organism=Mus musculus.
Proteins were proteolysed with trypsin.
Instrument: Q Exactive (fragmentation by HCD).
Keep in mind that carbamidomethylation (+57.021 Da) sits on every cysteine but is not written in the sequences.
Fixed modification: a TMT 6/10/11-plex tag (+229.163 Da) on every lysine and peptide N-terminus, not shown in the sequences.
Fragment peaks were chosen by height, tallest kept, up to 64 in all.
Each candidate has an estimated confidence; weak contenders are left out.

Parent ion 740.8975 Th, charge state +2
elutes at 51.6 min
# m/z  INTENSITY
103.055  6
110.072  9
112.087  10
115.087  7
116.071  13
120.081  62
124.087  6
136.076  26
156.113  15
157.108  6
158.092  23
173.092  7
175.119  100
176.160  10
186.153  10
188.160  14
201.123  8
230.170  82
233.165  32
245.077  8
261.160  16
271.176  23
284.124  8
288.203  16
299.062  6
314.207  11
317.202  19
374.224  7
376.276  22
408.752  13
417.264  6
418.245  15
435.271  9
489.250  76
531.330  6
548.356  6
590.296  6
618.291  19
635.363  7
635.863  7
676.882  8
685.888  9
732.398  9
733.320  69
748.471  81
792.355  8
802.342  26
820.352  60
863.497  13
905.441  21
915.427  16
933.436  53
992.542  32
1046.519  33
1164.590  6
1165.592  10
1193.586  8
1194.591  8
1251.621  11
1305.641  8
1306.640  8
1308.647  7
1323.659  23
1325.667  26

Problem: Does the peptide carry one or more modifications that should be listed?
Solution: Yep: deamidation on Q4.

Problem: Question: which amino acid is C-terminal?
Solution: Residue: arginine (R).

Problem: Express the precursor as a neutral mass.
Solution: 1479.780 Da = 2 × (m/z − 1.00728).

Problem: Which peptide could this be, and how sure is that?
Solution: SGDQ(deam)DSILFIR
Posterior probability: 0.99
Close rivals: -

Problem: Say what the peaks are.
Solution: {"y1": 175.119, "y2": 288.203, "y3": 435.271, "y4": 548.356, "y6": 748.471, "y7": 863.497, "y8": 992.542, "y10": 1164.590, "b1": 317.202, "b2": 374.224, "b3": 489.250, "b4": 618.291, "b5": 733.320, "b6": 820.352, "b7": 933.436, "b8": 1046.519, "b9": 1193.586, "y1-H2O": 157.108, "y1-NH3": 158.092, "y2-NH3": 271.176, "y3-NH3": 418.245, "y4-NH3": 531.330, "b6-H2O": 802.342, "b7-H2O": 915.427, "a4": 590.296, "a6": 792.355, "a7": 905.441, "a9": 1165.592, "int. SI": 201.123, "int. LF-CO": 233.165, "int. DQ(deam)": 245.077, "int. LF": 261.160, "int. SIL": 314.207, "imm. R-NH3": 112.087, "imm. F": 120.081, "tag ion": 230.170, "b9+i": 1194.591}

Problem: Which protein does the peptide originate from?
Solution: Myosin-binding protein H (Mybph, P70402), residues 230 to 240.